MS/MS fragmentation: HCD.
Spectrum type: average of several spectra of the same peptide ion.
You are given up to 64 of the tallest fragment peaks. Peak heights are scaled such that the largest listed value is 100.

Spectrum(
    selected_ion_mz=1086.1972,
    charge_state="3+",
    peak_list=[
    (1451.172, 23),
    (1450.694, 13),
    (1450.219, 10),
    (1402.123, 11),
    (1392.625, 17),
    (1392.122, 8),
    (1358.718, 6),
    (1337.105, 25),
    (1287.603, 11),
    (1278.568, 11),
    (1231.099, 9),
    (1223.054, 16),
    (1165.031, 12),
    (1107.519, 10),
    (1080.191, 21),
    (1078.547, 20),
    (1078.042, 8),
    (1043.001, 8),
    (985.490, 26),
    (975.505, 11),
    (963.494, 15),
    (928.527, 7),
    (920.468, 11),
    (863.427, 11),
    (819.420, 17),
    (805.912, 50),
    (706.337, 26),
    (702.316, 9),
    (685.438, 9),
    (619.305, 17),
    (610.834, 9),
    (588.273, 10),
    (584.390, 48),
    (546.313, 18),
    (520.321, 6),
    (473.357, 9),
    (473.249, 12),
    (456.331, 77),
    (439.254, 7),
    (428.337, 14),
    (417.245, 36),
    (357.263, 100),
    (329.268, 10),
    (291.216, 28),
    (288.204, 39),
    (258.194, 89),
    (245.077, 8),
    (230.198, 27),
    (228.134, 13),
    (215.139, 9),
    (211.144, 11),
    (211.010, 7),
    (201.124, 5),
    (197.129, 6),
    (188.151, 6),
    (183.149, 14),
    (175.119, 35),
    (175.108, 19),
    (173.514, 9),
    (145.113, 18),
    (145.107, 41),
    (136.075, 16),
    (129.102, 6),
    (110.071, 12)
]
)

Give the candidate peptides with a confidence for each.
[iTRAQ4plex]-LVVQTQDDEDMLDNFEEK[iTRAQ4plex]LSSDEIR - 99%

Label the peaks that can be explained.
m/z 175.119: y1
m/z 288.204: y2
m/z 417.245: y3
m/z 619.305: y5
m/z 706.337: y6
m/z 819.420: y7
m/z 546.313: y8++
m/z 610.834: y9++
m/z 805.912: y12++
m/z 863.427: y13++
m/z 985.490: y15++
m/z 1043.001: y16++
m/z 1107.519: y17++
m/z 1165.031: y18++
m/z 1337.105: y21++
m/z 258.194: b1
m/z 357.263: b2
m/z 456.331: b3
m/z 584.390: b4
m/z 685.438: b5
m/z 928.527: b7
m/z 1392.122: y22-H2O++
m/z 1392.625: y22-NH3++
m/z 230.198: a1
m/z 329.268: a2
m/z 428.337: a3
m/z 1080.191: p-H2O+++
m/z 201.124: int LS
m/z 228.134: int VQ
m/z 245.077: int DE
m/z 145.107: whole tag

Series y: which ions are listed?
y1, y2, y3, y5, y6, y7, y8, y9, y12, y13, y15, y16, y17, y18 and y21.

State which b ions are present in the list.
b1, b2, b3, b4, b5 and b7.

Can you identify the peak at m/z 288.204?
The peak at m/z 288.204 is assigned to y2, which represents the last 2 residues (IR), charge 1+.